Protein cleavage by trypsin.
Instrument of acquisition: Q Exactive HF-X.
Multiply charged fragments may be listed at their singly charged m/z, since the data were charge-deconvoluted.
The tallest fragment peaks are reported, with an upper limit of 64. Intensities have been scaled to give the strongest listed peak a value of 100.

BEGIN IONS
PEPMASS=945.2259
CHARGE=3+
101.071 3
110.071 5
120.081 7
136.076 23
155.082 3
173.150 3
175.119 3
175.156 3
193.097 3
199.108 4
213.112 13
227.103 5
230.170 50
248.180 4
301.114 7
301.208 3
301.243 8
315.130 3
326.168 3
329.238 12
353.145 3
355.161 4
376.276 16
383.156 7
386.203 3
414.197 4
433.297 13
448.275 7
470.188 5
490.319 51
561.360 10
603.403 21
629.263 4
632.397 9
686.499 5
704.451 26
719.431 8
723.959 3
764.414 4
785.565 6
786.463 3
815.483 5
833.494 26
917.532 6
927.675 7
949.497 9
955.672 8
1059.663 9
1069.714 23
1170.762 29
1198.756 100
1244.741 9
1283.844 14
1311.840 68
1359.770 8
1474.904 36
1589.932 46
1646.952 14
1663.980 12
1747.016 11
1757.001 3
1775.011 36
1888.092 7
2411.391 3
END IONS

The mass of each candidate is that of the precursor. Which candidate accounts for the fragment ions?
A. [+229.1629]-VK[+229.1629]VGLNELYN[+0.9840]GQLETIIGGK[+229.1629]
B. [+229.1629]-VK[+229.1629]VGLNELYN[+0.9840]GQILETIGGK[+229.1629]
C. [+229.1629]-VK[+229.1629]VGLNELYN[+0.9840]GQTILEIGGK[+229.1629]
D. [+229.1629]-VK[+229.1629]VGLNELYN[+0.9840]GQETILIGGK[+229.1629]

Chosen: B ([+229.1629]-VK[+229.1629]VGLNELYN[+0.9840]GQILETIGGK[+229.1629]). Totals of matched b and y ions: 19 for A, 21 for B, 18 for C and 18 for D.

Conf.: 0.99
Peaks accounted for: b7 (1198.756); b8 (1311.840); y3 (490.319); cleaved tag (230.170); b10 (1589.932); b12 (1775.011); b9 (1474.904); a7 (1170.762); y5 (704.451); y6 (833.494); b6 (1069.714); immonium Y (136.076); y4 (603.403); y1 (376.276); b11 (1646.952); a8 (1283.844); y2 (433.297); b1 (329.238); a12 (1747.016); y8 (1059.663); y10 (1244.741); b5 (955.672); a1 (301.243); y11 (1359.770); b13 (1888.092); int(N[+0.9840]GQ) (301.114); a5 (927.675); b3 (785.565); y6-H2O (815.483); b2 (686.499); int(GLNE) (414.197); immonium Q (101.071); b12-H2O (1757.001); b10-H2O++ (786.463)